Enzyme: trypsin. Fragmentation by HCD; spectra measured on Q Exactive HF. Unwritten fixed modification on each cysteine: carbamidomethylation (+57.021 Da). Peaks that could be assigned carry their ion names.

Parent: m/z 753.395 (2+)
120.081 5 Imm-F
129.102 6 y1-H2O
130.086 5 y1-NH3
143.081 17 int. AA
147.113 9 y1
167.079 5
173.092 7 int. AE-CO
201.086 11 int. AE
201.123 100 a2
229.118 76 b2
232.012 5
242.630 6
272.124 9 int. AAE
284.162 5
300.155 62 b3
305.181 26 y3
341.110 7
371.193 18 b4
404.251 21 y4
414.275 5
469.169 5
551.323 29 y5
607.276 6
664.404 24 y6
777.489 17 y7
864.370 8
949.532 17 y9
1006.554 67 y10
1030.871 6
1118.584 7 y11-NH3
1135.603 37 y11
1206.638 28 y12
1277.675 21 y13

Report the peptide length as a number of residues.
Residue count: 15.

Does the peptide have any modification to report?
No modification to report.

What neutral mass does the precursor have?
Taking the proton mass 1.00728 off the m/z and then multiplying by 2 gives 1504.775 Da.

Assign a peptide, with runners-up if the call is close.
DIAAEGGDILFVGTK, confident

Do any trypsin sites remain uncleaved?
Missed cleavages: none.

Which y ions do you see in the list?
y1, y3, y4, y5, y6, y7, y9, y10, y11, y12 and y13.

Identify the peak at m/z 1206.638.
Ion: y12. m/z: 1206.638. Corresponds to the last 12 residues (AEGGDILFVGTK), charge 1+.

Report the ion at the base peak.
Peak at m/z 201.123, assigned a2: the first 2 residues (DI), charge 1+, minus CO.